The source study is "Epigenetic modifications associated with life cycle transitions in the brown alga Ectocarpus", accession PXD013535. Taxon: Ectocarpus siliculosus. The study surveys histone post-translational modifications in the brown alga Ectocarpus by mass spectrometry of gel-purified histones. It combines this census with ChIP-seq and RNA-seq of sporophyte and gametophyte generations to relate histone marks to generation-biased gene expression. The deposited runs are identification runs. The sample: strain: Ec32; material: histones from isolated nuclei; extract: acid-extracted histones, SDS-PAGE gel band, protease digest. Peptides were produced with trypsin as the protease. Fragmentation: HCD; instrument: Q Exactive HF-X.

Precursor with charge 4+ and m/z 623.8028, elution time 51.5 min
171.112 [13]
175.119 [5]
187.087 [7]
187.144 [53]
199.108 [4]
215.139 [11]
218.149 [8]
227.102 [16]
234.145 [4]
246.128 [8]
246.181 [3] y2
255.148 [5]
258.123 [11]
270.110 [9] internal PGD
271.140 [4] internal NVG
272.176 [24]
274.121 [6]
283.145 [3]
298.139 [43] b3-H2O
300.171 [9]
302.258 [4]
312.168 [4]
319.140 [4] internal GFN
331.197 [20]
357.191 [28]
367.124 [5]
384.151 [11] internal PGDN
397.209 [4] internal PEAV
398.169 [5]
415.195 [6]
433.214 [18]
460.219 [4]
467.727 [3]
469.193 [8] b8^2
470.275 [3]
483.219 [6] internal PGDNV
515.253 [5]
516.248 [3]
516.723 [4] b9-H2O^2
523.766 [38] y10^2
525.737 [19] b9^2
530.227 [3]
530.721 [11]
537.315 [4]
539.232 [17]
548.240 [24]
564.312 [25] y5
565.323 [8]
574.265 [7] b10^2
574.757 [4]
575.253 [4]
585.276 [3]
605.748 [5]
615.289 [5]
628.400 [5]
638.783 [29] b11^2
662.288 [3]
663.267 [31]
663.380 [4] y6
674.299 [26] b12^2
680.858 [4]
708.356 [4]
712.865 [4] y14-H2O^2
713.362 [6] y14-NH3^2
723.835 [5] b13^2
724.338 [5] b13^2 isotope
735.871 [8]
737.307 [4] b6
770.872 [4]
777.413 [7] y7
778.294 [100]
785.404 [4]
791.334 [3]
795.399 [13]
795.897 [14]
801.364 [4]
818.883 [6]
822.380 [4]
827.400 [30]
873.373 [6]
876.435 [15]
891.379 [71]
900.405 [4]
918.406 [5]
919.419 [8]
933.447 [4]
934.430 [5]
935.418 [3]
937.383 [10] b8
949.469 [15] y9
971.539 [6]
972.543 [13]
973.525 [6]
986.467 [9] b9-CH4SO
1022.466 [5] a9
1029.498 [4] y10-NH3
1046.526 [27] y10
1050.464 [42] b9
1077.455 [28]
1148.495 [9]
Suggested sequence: SVEM(ox)HHEALPEAVPGDNVGFNVK 0.99
PTMs: oxidation on M4 | Chemical formula: C108H166N30O36S | Monoisotopic mass: 2491.1802 Da | Error: +0.8 ppm | Cleavages seen: 12 of 22 | Protein match: Elongation factor 1-alpha (EEF1A2, D7FZS6) | Protein's organism: Ectocarpus siliculosus | Observed mass: 2491.182 Da